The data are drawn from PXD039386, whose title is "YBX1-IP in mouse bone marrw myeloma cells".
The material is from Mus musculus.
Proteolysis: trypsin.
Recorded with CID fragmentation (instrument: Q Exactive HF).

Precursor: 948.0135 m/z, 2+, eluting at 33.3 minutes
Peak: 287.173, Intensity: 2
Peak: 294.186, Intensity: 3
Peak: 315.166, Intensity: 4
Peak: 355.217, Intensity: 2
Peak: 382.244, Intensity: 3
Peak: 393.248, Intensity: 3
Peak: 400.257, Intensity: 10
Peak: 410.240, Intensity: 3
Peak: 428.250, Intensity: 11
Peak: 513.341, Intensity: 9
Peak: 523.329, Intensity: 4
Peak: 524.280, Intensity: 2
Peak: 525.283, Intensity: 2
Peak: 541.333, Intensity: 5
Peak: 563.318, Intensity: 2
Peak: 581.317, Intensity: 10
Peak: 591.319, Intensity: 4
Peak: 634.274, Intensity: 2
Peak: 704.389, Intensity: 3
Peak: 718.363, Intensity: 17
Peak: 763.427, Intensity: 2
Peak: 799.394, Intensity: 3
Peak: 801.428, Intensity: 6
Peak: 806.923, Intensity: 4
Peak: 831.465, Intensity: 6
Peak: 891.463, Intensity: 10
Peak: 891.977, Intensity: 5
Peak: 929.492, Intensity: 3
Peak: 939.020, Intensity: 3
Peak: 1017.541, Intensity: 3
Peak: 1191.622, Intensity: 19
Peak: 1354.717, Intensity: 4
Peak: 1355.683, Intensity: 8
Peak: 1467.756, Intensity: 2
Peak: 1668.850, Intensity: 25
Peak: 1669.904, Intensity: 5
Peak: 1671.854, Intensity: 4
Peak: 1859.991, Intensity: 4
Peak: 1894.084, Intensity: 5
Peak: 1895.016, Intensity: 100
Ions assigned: y2 +FK (294.19), y3 +V (393.25), y4 +M (524.28), y5 +G (581.32), y6 +H (718.36), y7 +L (831.47), y9 +SV (1017.54), y11 +SS (1191.62), y13 +IY (1467.76), y16 +GSG (1668.85), y17²⁺ +L (891.46), b5 (428.25), b6 +I (541.33), b7 +Y (704.39), b16²⁺ (801.43), b5-H2O (410.24), b6-H2O (523.33), a5 (400.26), a6 (513.34), prec-H2O²⁺ (939.02), int LGSG (315.17)
Peptide call: ILGSGIYSSSVLHGMVFK - 99%
Mods: none | Molecular formula: C87H139N21O24S | Theoretical neutral mass: 1894.0023 Da | Precursor error: +5.4 ppm | Matched intensity: 49% | Backbone bonds with an ion: 12 of 17 | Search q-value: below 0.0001 | Protein match: T-complex protein 1 subunit theta (Cct8, P42932) | Location: 207-224 | Taxon: Mus musculus | Residues the ladder does not order: G3-G5, S10-V11, F17-K18